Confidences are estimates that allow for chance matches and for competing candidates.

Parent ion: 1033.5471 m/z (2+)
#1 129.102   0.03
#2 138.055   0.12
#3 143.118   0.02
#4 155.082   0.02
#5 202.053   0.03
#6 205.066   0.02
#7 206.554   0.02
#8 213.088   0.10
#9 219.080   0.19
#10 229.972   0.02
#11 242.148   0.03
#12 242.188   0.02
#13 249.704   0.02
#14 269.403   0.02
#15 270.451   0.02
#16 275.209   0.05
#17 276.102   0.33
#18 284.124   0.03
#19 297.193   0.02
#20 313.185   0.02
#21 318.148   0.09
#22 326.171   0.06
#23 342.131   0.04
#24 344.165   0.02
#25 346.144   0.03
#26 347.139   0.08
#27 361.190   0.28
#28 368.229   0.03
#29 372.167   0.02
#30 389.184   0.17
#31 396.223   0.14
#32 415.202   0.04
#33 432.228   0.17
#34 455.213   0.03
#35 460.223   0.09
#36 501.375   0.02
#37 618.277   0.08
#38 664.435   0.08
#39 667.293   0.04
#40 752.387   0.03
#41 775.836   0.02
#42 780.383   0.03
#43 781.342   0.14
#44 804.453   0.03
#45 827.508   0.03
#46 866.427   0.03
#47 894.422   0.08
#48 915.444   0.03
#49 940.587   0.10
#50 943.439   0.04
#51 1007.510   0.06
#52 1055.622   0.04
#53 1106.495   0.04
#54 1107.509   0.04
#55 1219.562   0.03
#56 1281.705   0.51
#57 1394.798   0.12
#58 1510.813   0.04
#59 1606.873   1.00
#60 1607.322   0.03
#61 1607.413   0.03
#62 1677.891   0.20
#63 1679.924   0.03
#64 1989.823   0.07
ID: AM(+15.99)GLAPDLPEDLYYLIKK
Confidence: high
Error: -0.4 ppm
Intensity explained: 78%
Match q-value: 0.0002
Source protein: Small ribosomal subunit protein uS15 (RpS13, Q962R6)
Measured neutral mass: 2065.080 Da
Stretches of unproven order: A1-M2, P6-D7, P9-E10
Annotation: [(129.102, "y1-H2O"), (155.082, "b2-CH4SO"), (205.066, "internal M(+15.99)G"), (213.088, "internal PD"), (219.080, "b2"), (242.148, "internal GLA"), (242.188, "internal IK"), (275.209, "y2"), (276.102, "b3"), (284.124, "internal APD"), (318.148, "internal M(+15.99)GL"), (326.171, "internal PDL"), (342.131, "internal PED"), (361.190, "a4"), (389.184, "b4"), (396.223, "b5-CH4SO"), (432.228, "a5"), (455.213, "internal DLPE"), (460.223, "b5"), (501.375, "y4"), (618.277, "internal PEDLY"), (664.435, "y5"), (667.293, "internal PDLPED"), (781.342, "internal PEDLYY"), (827.508, "y6"), (940.587, "y7"), (1055.622, "y8"), (1281.705, "y10"), (1394.798, "y11"), (1606.873, "y13"), (1677.891, "y14")]

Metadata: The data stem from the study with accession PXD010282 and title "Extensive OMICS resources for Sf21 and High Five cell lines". Species in the dataset: Spodoptera frugiperda and Trichoplusia ni. Experimental condition: strain: High Five; material: cells; extract: tryptic peptides, high pH reversed-phase prefractionated; method: MaxQuant Andromeda peak list, HCD FTMS. The proteins underwent trypsin digestion. The peak lists were processed by MaxQuant, which moves fragments of known charge to their 1+ m/z.